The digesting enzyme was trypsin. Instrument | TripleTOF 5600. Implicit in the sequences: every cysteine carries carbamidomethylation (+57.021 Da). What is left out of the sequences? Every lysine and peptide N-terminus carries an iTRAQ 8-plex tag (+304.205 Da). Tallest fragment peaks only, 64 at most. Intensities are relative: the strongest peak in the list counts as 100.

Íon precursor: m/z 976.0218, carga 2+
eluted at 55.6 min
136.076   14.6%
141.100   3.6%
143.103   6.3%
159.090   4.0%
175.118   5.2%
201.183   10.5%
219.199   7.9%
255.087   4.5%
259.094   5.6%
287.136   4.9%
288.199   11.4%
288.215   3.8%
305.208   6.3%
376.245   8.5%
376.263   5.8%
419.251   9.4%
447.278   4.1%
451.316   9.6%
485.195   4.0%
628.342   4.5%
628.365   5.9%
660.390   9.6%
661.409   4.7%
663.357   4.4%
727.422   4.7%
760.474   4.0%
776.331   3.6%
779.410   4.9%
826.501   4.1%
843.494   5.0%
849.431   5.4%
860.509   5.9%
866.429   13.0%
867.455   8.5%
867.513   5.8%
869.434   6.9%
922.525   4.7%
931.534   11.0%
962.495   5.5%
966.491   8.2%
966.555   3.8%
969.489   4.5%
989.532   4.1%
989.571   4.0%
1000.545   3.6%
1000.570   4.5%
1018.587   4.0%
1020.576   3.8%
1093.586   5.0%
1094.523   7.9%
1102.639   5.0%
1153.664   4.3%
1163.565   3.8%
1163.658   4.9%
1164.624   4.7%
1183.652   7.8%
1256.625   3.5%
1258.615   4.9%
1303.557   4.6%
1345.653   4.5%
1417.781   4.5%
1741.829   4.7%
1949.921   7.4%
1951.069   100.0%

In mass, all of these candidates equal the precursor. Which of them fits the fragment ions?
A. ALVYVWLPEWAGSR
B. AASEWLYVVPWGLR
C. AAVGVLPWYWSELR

B (AASEWLYVVPWGLR). How many b and y ions does each candidate match? 2 for A, 12 for B and 4 for C.

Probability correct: 99%
Annotated peaks:
- imm Y, 136.076
- imm W, 159.090
- y1, 175.118
- y2, 288.199
- b1, 376.245
- b2, 447.278
- y5, 628.365
- b4, 663.357
- y6, 727.422
- y13-H2O^2, 779.410
- y7, 826.501
- b5, 849.431
- y8, 989.571
- y9, 1102.639
- y11, 1417.781
- precursor, 1951.069